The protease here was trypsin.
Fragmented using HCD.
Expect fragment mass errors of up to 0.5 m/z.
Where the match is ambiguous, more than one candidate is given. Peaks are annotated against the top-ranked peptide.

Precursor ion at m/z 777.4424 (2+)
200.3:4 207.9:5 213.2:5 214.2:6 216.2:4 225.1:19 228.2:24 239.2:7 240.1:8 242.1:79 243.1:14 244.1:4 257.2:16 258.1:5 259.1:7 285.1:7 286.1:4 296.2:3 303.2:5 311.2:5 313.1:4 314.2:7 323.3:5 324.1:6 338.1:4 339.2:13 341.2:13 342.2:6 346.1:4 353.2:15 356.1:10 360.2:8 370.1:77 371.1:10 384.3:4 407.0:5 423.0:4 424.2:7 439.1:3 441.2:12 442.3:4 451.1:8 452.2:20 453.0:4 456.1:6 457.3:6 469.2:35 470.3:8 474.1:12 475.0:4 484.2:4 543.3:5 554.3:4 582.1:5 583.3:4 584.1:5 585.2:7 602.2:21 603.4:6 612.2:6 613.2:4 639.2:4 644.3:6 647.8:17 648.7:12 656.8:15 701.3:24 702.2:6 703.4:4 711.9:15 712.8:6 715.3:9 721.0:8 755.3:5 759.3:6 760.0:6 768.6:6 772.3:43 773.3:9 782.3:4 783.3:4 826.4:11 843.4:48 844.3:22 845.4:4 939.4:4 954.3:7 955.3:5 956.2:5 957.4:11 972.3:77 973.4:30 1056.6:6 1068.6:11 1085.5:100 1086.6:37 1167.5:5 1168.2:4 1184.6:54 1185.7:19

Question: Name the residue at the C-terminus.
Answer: The residue is lysine (K).

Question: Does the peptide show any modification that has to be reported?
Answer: No modification to report.

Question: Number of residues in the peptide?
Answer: 14 residues long.

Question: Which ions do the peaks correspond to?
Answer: 303.2 is y2 +RK; 360.2 is y3 +G; 474.1 is y4 +N; 602.2 is y5 +Q; 701.3 is y6 +V; 772.3 is y7 +A; 843.4 is y8 +A; 972.3 is y9 +E; 1085.5 is y10 +I; 1184.6 is y11 +V; 656.8 is y12^2 +Q; 721.0 is y13^2 +Q; 242.1 is b2 +LQ; 370.1 is b3 +Q; 469.2 is b4 +V; 782.3 is b7 +IEA; 285.1 is y2-H2O; 456.1 is y4-H2O; 585.2 is y5-NH3; 826.4 is y8-NH3; 647.8 is y12-H2O^2; 711.9 is y13-H2O^2; 225.1 is b2-NH3; 353.2 is b3-NH3; 451.1 is b4-H2O; 452.2 is b4-NH3; 214.2 is a2; 441.2 is a4; 554.3 is a5; 371.1 is b3 isotope; 453.0 is b4-NH3 isotope; 470.3 is b4 isotope; 475.0 is y4 isotope; 603.4 is y5 isotope; 702.2 is y6 isotope; 773.3 is y7 isotope; 844.3 is y8 isotope; 973.4 is y9 isotope; 1086.6 is y10 isotope; 1185.7 is y11 isotope

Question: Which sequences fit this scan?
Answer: LQQVIEAAVQNGRK [99%]

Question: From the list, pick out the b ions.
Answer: b2, b3, b4 and b7.

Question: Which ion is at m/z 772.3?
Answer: m/z 772.3 is due to y7, that is, the last 7 residues (AVQNGRK), charge 1+.